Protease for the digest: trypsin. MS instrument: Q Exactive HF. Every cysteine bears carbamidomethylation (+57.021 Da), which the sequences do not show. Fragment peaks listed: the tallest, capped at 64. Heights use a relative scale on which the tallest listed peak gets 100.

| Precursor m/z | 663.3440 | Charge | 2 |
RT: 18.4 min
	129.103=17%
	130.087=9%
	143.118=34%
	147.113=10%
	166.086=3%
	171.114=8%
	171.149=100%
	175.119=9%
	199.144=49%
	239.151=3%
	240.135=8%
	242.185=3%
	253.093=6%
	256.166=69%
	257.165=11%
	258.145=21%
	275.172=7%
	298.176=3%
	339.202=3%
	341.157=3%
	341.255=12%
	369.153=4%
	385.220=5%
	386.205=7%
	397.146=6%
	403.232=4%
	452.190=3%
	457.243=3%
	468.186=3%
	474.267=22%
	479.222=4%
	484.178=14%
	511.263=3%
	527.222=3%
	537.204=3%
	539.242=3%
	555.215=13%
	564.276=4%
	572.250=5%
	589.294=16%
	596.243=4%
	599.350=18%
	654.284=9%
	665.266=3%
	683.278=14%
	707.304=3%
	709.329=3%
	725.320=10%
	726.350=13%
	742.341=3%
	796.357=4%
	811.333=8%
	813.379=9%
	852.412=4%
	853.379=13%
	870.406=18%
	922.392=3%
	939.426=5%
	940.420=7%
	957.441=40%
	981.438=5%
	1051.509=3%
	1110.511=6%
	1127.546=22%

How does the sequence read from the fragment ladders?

The precursor at m/z 663.3440 with charge 2+ has a neutral mass of 1324.673 Da.

y ions: C-terminus first, starting mass water plus a proton (19.018):
y1 147.113: +128.095 = K
y2 275.172: +128.059 = Q
y3 403.232: +128.060 = Q
y4 474.267: +71.035 = A
y5 589.294: +115.027 = D
y6 726.350: +137.056 = H
y7 813.379: +87.029 = S
y8 870.406: +57.027 = G
y9 957.441: +87.035 = S
y11 1127.546: +170.105 = perhaps A + V, or G + L/I (order unknown)
From the final y ion to the whole peptide (MH+): 198.13 = perhaps V + V

Reading from the N-terminal end, the b series starts at a proton (1.007):
b2 199.144: +198.137 = perhaps V + V
b3 256.166: +57.022 = G
b ion 852.412: +596.246 = a stretch of undetermined residues
b ion 1051.509: +199.097 = perhaps A + Q (order unknown)
Remainder from the last b ion to MH+ minus water: 256.16 = perhaps K + Q (order unknown)

The complement of y 957.441 lies 113.08 from b 256.166: L/I

Reading, N- to C-terminus: <198.137>GLSGSHDAQQK (unresolved stretches are given as masses). L stands for leucine or isoleucine, which have the same mass.

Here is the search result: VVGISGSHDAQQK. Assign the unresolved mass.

- VV: calculated 198.137, observed 198.137
Whole peptide: calculated 1324.674 Da, measured 1324.673.

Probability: 99%
Peak identities:
  129.103 y1-18
  130.087 y1-17
  143.118 internal-GI-28
  147.113 y1
  171.114 internal-GI
  171.149 a2
  199.144 b2
  253.093 internal-HD
  256.166 b3
  258.145 y2-17
  275.172 y2
  369.153 internal-SGSH
  385.220 y3-18
  386.205 y3-17
  397.146 internal-GSHD
  403.232 y3
  452.190 internal-HDAQ
  457.243 y4-17
  474.267 y4
  479.222 y9^2
  564.276 y11^2
  589.294 y5
  709.329 y6-17
  726.350 y6
  796.357 y7-17
  813.379 y7
  852.412 b9
  853.379 y8-17
  870.406 y8
  939.426 y9-18
  940.420 y9-17
  957.441 y9
  1051.509 b11
  1110.511 y11-17
  1127.546 y11